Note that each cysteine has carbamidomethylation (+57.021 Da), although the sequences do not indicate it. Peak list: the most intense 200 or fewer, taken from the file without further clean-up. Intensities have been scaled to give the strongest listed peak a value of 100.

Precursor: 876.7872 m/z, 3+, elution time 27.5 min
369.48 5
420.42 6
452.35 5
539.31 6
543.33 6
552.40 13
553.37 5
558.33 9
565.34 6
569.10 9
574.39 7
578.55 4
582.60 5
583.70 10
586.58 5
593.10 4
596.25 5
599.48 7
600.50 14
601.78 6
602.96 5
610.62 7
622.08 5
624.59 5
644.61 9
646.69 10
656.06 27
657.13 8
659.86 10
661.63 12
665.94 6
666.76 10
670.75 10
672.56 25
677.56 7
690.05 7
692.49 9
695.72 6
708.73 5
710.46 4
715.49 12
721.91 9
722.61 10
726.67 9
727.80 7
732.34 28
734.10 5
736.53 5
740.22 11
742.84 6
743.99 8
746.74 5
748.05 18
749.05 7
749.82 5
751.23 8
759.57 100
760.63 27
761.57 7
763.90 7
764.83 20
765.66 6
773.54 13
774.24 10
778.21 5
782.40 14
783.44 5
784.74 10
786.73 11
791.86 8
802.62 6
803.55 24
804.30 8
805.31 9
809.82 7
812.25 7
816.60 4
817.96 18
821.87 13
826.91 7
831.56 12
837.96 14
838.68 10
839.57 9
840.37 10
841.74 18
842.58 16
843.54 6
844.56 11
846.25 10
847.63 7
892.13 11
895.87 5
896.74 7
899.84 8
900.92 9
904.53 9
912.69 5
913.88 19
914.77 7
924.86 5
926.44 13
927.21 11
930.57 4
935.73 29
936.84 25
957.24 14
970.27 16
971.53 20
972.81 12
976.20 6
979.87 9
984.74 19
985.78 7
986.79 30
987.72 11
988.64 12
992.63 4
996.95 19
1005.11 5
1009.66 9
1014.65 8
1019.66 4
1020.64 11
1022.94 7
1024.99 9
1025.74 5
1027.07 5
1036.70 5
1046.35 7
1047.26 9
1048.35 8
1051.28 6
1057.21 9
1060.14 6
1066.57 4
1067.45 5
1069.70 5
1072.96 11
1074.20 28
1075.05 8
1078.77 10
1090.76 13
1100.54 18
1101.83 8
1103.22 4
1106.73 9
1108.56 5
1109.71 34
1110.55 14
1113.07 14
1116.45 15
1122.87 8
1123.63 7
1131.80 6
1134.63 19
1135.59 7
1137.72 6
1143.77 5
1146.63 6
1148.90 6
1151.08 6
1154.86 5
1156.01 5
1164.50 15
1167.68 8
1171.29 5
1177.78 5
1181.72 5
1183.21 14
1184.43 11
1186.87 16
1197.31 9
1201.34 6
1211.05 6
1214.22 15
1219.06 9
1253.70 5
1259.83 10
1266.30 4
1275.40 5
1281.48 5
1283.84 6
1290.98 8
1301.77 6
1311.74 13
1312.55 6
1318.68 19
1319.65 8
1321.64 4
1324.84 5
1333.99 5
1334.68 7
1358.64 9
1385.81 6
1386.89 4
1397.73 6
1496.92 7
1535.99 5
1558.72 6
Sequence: FDGSETR(+10)PFSPSPLNNISSTVTVR(+10) (confidence 99%)
Mass error: +11.5 ppm; Share of listed intensity explained: 21%; Bond coverage: 8 of 23; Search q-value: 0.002; Protein match: Telomere-associated protein RIF1 (Rif1, Q6PR54); Taxon: Mus musculus
Peak annotations:
656.06	y(12)++
659.86	b(12)++
672.56	y(6)+
748.05	y(14)++
759.57	y(7)+
760.63	y(7)+ iso1
803.55	b(7)+
913.88	y(17)++
935.73	b(17)++
970.27	b(18)-H2O++
986.79	y(9)+
987.72	y(9)+ iso1
996.95	y(18)++
1047.26	y(19)++
1134.63	b(10)+
1135.59	b(10)+ iso1
1318.68	b(12)+
1319.65	b(12)+ iso1

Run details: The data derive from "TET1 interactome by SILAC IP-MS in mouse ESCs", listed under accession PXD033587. Sample organism: Mus musculus. Sample conditions: material: embryonic stem cells; silac mix: empty vector IP (light) vs Tet1 FLAG IP (heavy). enzyme=trypsin. The spectra come from LTQ Orbitrap Velos, and fragmentation was by CID. The fragment scans are low resolution (about ±0.5 m/z).